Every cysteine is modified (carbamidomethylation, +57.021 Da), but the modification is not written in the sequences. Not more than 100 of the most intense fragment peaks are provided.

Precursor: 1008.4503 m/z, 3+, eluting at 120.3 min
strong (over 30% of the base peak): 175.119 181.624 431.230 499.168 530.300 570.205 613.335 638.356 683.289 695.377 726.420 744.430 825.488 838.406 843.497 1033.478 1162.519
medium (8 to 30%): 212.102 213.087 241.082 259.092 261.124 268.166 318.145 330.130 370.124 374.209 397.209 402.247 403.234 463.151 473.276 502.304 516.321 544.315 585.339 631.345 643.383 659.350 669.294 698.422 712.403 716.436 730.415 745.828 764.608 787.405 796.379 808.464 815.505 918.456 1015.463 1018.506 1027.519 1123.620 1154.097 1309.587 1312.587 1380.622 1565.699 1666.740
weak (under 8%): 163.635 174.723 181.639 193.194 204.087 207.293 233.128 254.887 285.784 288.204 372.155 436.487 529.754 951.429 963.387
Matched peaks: y1 at 175.12, y2 at 288.20, y3 at 402.25, y4 at 530.30, y5 at 659.35, y6 at 787.41, y7 at 918.46, y8 at 1033.48, y9 at 1162.52, y10 at 1309.59, y11 at 1380.62, y13 at 1565.70, y14 at 1666.74, b2 at 241.08, b3 at 370.12, b4 at 499.17, b5 at 570.21, b6 at 683.29, b7 at 796.38, y8-H2O at 1015.46, a2 at 213.09, internal EEA at 330.13, internal EQN at 372.16, internal SEMD at 463.15
Proposed sequence: [Gln->pyro-Glu]-QEEEALLSEMDVTGQAFEDMQEQNIR (confidence 0.99)
Modified residues: cyclisation to pyroglutamate on the N-terminus
Elemental formula: C125H195N33O50S2
From protein: E3 ubiquitin protein ligase (Rnf20, G3HJY1)
Position in protein: 723-748
Protein's organism: Cricetulus griseus
Residues whose order the peaks leave open: Q1-E2, S8-V12, G14-Q15

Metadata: The material is from Cricetulus griseus. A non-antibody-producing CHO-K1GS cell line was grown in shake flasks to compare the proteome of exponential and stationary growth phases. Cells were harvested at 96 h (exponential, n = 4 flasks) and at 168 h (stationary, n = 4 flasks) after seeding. Experimental condition: strain: CHO-K1GS (non-antibody producing); material: cell pellet; medium: CD FortiCHO with 4 mM L-glutamine; treatment: cycloheximide before harvest; dose: 100 µg/ml for 5 min; time: 96 h (exponential phase). The sample was digested using trypsin. Precursors were fragmented using HCD; instrument: Orbitrap Eclipse.